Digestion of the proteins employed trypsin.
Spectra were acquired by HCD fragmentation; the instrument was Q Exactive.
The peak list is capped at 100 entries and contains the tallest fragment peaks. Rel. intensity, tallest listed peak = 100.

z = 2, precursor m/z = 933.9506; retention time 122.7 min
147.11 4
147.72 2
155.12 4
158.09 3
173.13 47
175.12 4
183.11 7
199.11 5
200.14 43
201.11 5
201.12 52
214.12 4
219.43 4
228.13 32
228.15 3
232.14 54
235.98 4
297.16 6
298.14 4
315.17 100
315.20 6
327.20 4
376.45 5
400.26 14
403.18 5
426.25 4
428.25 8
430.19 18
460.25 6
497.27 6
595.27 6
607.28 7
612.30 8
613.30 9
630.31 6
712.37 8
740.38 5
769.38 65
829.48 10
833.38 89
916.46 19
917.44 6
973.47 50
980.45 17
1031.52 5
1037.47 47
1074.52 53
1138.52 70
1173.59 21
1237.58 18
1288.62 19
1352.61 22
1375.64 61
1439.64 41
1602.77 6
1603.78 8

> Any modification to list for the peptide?
Yes, it bears oxidation on M13.

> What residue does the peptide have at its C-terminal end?
Arginine (R).

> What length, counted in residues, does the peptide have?
A total of 17 residues.

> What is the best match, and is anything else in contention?
TVNVSDITGFPEM(+15.99)LDGR
How sure: 99%

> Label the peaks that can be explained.
y1: 175.12
y2: 232.14
y4: 460.25
y7: 833.38
y8: 980.45
y9: 1037.47
y10: 1138.52
b2: 201.12
b3: 315.17
y1-NH3: 158.09
y7-CH4SO: 769.38
y9-CH4SO: 973.47
y10-CH4SO: 1074.52
y15-CH4SO: 1602.77
b2-H2O: 183.11
b3-H2O: 297.16
b3-NH3: 298.14
a2: 173.13
VN internal: 214.12